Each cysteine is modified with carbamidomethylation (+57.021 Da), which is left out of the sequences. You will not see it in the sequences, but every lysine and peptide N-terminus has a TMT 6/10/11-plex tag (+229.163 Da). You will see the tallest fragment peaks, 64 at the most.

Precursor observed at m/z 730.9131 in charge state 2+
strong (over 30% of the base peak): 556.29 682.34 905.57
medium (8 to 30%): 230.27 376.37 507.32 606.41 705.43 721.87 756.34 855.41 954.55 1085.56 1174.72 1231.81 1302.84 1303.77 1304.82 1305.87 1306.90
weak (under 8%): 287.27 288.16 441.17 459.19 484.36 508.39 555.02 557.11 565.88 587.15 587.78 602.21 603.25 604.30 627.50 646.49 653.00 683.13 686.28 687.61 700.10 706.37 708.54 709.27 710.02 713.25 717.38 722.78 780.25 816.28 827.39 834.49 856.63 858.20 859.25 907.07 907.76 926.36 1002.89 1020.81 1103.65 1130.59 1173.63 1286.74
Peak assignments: 287.27 b1, 376.37 y1, 441.17 b3, 507.32 y2, 508.39 y2 13C, 556.29 b4, 557.11 b4 13C, 606.41 y3, 705.43 y4, 706.37 y4 13C, 721.87 precursor-H2O++, 756.34 b6, 834.49 y5, 855.41 b7, 905.57 y6, 954.55 b8, 1085.56 b9, 1174.72 y9
Putative IDs:
1. GPGDAEVVMK (99%)
PTMs: only the fixed ones
Molecular formula: C58[13C]8H111N13[15N]2O19S
Precursor error: +0.4 ppm
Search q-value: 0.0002
Source protein: Protein kinase domain-containing protein (PAPYR_7951, A0ABQ8UF45)
Measured neutral mass: 1459.812 Da

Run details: Sampled organism(s): Paratrimastix pyriformis. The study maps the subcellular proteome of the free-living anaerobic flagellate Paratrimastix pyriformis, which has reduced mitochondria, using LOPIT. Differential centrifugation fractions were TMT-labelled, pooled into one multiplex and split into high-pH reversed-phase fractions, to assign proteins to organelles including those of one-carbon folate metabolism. The sample: material: cells; tmt channels: differential centrifugation subcellular fractions (LOPIT). The proteins were cleaved with trypsin. Instrument = Orbitrap Fusion; fragmentation = CID. The fragment scans are low resolution (about ±0.5 m/z).